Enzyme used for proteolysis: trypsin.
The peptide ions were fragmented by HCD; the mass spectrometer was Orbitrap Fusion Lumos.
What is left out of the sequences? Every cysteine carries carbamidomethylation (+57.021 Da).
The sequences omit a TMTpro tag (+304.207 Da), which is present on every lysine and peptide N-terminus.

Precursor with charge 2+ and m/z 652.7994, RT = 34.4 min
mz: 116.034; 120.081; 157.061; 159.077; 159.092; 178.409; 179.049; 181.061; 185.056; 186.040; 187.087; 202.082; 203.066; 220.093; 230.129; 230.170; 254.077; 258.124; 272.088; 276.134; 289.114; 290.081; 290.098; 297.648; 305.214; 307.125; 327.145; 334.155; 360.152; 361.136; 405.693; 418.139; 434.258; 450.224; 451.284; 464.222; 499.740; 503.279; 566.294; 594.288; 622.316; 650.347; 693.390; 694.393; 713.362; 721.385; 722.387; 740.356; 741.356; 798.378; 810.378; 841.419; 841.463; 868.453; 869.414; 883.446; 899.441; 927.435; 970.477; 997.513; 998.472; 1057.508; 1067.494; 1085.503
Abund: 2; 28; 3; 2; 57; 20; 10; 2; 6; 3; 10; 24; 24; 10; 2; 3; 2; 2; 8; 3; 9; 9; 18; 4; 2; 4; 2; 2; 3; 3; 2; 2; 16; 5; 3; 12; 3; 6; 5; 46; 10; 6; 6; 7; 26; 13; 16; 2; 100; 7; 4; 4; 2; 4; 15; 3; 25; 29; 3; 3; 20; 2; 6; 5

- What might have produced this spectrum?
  {"ECFWASNS": 0.99}

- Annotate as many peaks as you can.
  120.081,F immonium
159.077,int. AS
159.092,W immonium
202.082,y2-H2O
203.066,y2-NH3
220.093,y2
230.129,int. WA-CO
258.124,int. WA
289.114,y3-H2O
290.098,y3-NH3
305.214,whole tag
307.125,y3
334.155,int. FW
360.152,y4-H2O
361.136,y4-NH3
434.258,b1
566.294,a2
594.288,b2
713.362,a3
741.356,b3
899.441,a4
927.435,b4
970.477,a5
998.472,b5
1057.508,a6
1067.494,b6-H2O
1085.503,b6

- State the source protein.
  Molybdopterin synthase catalytic subunit (MOCS2, O96007), residues 181 to 188.

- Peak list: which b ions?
  b1, b2, b3, b4, b5 and b6.

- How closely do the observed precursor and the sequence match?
  Calculation gives m/z 652.7987, hence an error of +1.1 ppm.